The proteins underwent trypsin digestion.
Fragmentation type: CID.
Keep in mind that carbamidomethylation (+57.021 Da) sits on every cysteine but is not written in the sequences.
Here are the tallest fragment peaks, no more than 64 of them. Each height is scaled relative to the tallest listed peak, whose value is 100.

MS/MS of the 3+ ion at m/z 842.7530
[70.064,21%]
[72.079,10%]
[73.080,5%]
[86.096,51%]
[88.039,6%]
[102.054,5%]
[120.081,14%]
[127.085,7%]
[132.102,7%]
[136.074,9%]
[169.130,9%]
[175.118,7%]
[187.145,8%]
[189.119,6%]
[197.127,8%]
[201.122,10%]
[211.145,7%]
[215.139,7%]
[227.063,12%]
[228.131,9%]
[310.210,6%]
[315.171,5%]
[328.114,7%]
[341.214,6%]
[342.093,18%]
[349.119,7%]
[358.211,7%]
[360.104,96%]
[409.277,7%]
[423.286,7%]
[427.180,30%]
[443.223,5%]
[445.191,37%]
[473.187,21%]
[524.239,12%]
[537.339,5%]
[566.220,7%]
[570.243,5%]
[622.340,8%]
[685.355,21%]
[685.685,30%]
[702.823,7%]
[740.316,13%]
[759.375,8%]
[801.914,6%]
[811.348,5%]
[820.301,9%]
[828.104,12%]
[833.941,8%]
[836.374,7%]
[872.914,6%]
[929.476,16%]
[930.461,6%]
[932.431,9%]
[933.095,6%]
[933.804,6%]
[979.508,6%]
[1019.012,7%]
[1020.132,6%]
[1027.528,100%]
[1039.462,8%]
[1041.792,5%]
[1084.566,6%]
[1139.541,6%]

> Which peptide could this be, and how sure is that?
EDDIPVLINIHEVDLATDYADR (0.99)

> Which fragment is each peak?
70.064 (Imm-P), 72.079 (Imm-V), 86.096 (Imm-L/I), 88.039 (Imm-D), 102.054 (a1), 136.074 (Imm-Y), 175.118 (y1), 197.127 (PV internal), 211.145 (IP internal), 227.063 (b2-H2O), 228.131 (IN internal), 310.210 (IPV internal), 342.093 (b3-H2O), 360.104 (b3), 445.191 (a4), 473.187 (b4), 524.239 (y4), 537.339 (PVLIN internal), 570.243 (b5), 702.823 (y12++), 740.316 (y6), 759.375 (y13++), 801.914 (b14++), 811.348 (y7), 872.914 (y15++), 929.476 (y16++), 1019.012 (y18-NH3++), 1027.528 (y18++), 1039.462 (y9)

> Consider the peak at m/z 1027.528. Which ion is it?
m/z: 1027.528 | Ion: y18++ | Description: the last 18 residues (PVLINIHEVDLATDYADR), charge 2+

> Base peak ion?
m/z 1027.528: y18++, the last 18 residues (PVLINIHEVDLATDYADR), charge 2+.

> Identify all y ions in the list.
y1, y4, y6, y7, y9, y12, y13, y15, y16 and y18.